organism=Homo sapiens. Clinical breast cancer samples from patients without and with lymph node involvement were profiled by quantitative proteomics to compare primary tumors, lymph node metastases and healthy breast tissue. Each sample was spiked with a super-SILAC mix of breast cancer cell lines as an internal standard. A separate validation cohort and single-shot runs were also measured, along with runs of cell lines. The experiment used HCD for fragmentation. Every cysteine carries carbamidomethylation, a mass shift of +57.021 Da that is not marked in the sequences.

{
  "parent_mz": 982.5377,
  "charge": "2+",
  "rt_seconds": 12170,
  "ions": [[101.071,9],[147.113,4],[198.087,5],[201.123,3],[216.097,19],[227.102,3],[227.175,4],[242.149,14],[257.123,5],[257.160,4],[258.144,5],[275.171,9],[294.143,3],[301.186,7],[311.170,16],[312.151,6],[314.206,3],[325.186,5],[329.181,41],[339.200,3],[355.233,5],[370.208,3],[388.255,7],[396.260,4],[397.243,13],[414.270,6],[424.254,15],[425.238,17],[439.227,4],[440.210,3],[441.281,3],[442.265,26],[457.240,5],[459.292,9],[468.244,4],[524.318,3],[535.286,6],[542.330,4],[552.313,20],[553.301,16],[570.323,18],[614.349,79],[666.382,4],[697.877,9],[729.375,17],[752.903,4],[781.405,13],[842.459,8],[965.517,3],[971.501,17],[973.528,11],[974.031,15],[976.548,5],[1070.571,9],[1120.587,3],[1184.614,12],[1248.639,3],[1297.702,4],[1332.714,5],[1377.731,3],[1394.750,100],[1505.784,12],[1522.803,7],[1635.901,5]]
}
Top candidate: QSLLQPLNVEIDPEIQK
Estimated probability: 99%
Mods: none | Intensity explained: 89% | Backbone bonds with an ion: 14 of 16 | Source protein: Keratin, type II cytoskeletal 1 (KRT1, P04264) | Position in protein: 159-175 | Protein's organism: Homo sapiens | Neutral mass: 1963.061 Da
Annotated peaks: 147.113 [y1]; 275.171 [y2]; 388.255 [y3]; 614.349 [y5]; 729.375 [y6]; 842.459 [y7]; 971.501 [y8]; 1070.571 [y9]; 1184.614 [y10]; 1297.702 [y11]; 1394.750 [y12]; 697.877 [y12++]; 1522.803 [y13]; 1635.901 [y14]; 216.097 [b2]; 329.181 [b3]; 442.265 [b4]; 570.323 [b5]; 257.160 [y2-H2O]; 258.144 [y2-NH3]; 1377.731 [y12-NH3]; 1505.784 [y13-NH3]; 752.903 [y13-H2O++]; 198.087 [b2-H2O]; 311.170 [b3-H2O]; 312.151 [b3-NH3]; 424.254 [b4-H2O]; 425.238 [b4-NH3]; 552.313 [b5-H2O]; 553.301 [b5-NH3]; 976.548 [b9-NH3]; 1332.714 [b12-H2O]; 101.071 [a1]; 301.186 [a3]; 414.270 [a4]; 542.330 [a5]; 973.528 [parent-H2O++]; 974.031 [parent-NH3++]; 201.123 [internal SL]; 227.102 [internal PE]; 227.175 [internal LL]; 242.149 [internal LQ]; 314.206 [internal SLL]; 325.186 [internal PLN]; 339.200 [internal LQP]; 355.233 [internal LLQ]; 468.244 [internal PEIQ]; 666.382 [internal PLNVEI]